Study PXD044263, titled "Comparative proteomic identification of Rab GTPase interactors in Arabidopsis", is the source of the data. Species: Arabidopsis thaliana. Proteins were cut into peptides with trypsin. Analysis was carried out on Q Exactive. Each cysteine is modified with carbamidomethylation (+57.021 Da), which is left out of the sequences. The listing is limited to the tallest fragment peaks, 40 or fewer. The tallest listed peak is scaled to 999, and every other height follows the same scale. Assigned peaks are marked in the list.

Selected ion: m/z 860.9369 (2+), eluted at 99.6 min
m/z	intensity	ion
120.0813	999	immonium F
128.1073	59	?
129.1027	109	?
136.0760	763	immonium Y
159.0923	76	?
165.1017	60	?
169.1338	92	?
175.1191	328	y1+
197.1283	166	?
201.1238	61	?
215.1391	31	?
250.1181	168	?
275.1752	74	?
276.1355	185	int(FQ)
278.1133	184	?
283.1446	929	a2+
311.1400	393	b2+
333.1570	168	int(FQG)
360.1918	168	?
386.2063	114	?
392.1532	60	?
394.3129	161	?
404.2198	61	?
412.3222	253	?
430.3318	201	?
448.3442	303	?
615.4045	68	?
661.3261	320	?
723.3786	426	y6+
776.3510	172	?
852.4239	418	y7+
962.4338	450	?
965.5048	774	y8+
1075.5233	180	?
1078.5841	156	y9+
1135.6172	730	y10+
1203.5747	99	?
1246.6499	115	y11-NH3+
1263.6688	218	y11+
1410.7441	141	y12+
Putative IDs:
- FYFQGILESFSNLR, probability 0.99
Modifications: none | Calculated mass: 1719.8621 Da | Precursor error: -1.6 ppm | Backbone bonds with an ion: 8 of 13 | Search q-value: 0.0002